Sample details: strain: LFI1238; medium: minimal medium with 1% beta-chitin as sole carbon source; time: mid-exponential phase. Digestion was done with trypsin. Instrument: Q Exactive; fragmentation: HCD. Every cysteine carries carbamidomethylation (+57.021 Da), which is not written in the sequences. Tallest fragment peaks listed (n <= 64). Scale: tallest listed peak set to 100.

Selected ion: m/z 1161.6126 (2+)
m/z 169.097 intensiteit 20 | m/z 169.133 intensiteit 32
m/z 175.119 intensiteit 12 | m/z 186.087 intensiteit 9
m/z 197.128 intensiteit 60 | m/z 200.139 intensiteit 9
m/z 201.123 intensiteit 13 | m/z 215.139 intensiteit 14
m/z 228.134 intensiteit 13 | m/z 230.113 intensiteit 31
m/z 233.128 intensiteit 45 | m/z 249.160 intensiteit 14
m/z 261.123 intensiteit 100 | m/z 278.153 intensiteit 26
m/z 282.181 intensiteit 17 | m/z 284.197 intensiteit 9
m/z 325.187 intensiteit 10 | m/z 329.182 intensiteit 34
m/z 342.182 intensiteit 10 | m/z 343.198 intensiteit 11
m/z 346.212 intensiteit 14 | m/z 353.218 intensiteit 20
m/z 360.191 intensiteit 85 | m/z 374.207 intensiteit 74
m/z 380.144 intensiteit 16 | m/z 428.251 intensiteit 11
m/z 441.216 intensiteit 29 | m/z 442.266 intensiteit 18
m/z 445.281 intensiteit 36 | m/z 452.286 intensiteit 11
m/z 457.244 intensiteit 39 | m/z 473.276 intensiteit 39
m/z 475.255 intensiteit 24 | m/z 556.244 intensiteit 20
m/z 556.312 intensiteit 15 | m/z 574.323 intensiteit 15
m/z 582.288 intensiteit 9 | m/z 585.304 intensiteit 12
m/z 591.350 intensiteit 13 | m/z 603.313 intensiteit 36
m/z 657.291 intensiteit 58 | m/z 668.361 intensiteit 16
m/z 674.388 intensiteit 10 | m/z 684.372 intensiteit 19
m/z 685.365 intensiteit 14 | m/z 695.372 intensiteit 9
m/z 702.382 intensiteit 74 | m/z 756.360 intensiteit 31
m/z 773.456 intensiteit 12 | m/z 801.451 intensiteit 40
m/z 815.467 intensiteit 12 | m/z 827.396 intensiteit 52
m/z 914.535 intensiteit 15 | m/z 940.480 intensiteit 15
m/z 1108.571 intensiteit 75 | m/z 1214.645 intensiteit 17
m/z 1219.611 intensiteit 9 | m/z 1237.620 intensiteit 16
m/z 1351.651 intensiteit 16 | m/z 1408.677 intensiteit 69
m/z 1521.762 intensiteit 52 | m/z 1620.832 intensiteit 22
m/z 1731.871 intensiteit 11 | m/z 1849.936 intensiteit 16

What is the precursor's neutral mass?
Computed: 2321.211 Da. Method: (m/z − 1.00728) × 2.

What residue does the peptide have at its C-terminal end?
Lysine [K].

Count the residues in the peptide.
Peptide length = 21 residues.

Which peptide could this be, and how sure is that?
VPYITQVLGNEPAIAVTDYMK, near certain, 99%

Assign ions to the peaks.
169.097 = internal-PA | 169.133 = a2 | 197.128 = b2 | 200.139 = internal-QV-CO | 201.123 = internal-VT | 215.139 = internal-IT | 228.134 = internal-QV | 230.113 = internal-TQ | 261.123 = y2-NH3 | 278.153 = y2 | 282.181 = internal-PAI | 284.197 = internal-IAV | 325.187 = internal-ITQ-H2O | 329.182 = internal-TQV | 342.182 = b3-H2O | 343.198 = internal-ITQ | 353.218 = internal-PAIA | 360.191 = b3 | 374.207 = internal-PYI | 380.144 = internal-TDY | 441.216 = y3 | 442.266 = internal-ITQV | 445.281 = a4 | 452.286 = internal-PAIAV | 473.276 = b4 | 475.255 = internal-PYIT | 556.244 = y4 | 556.312 = b5-H2O | 574.323 = b5 | 603.313 = internal-PYITQ | 657.291 = y5 | 674.388 = a6 | 684.372 = b6-H2O | 702.382 = b6 | 756.360 = y6 | 773.456 = a7 | 801.451 = b7 | 827.396 = y7 | 914.535 = b8 | 940.480 = y8 | 1108.571 = y10 | 1214.645 = b11 | 1219.611 = y11-H2O | 1237.620 = y11 | 1351.651 = y12 | 1408.677 = y13 | 1521.762 = y14 | 1620.832 = y15 | 1731.871 = y16-NH3 | 1849.936 = y17

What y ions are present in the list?
y2, y3, y4, y5, y6, y7, y8, y10, y11, y12, y13, y14, y15 and y17.

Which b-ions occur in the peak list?
b2, b3, b4, b5, b6, b7, b8 and b11.